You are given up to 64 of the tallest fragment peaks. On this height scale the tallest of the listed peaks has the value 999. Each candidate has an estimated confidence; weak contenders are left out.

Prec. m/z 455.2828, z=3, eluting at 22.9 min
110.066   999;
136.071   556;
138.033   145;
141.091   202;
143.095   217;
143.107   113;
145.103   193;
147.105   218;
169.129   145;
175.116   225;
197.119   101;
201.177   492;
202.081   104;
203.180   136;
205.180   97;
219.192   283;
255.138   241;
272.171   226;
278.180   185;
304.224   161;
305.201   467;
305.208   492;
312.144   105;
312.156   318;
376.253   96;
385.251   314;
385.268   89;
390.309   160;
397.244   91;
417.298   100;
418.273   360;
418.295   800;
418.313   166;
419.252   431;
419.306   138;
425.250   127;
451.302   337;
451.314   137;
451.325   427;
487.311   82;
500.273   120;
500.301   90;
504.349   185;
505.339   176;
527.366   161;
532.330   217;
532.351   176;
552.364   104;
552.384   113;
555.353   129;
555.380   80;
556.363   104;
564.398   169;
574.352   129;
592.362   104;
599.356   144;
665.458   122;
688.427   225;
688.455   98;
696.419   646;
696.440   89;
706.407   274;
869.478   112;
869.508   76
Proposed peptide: [iTRAQ8plex]-LHIPVDLPR
Probability: 0.99
PTMs: an iTRAQ 8-plex tag on the N-terminus
Chemical formula: C56[13C]7H106N17[15N]O15
Precursor mass error: -1.8 ppm
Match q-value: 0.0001
From protein: DYW domain-containing protein (Ahy_B03g068807, A0A445AAW1)
Location: 675-683
Protein's organism: Arachis hypogaea
Observed mass: 1362.827 Da
Residues the ladder does not order: I3-P4
Matched peaks:
| m/z | ion |
|---|---|
| 418.295 | b1 |
| 385.251 | y3 |
| 272.171 | y2 |
| 175.116 | y1 |
| 278.180 | b2^2 |
| 527.366 | a2 |
| 390.309 | a1 |
| 599.356 | y5 |
| 555.353 | b2 |
| 500.273 | y4 |

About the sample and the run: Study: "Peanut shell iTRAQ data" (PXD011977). Derived from Arachis hypogaea. Sample conditions: run type: fraction series; material: shell; extract: high-pH reversed-phase peptide fraction; itraq channels: mixed treatment conditions. Protease: trypsin. Recorded on TripleTOF 5600.